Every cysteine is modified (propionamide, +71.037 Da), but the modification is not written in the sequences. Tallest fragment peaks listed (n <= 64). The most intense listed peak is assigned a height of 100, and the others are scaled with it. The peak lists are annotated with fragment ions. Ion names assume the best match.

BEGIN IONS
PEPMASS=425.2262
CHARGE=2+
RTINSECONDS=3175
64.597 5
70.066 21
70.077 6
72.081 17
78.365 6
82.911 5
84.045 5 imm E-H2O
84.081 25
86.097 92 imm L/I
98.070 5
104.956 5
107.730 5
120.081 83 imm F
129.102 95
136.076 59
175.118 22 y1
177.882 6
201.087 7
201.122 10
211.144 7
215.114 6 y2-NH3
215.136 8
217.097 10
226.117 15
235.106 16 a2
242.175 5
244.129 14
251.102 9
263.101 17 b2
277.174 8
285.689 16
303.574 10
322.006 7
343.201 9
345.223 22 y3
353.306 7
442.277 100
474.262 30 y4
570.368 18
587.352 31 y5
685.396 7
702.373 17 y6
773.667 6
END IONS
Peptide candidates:
1. FDIEIGR (confidence 0.95)
Formula: C38H60N10O12; Monoisotopic mass: 848.4392 Da; Explained intensity: 39%; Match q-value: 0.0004; Observed mass: 848.438 Da

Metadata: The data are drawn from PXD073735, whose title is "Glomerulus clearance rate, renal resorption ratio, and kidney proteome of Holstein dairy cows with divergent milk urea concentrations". In terms of species, the sample is from Bos taurus. The sample: strain: German Holstein; material: kidney cortex and medulla; medium: total mixed ration, 15% crude protein. The enzyme used for digestion was trypsin. Spectra were acquired on Q Exactive HF.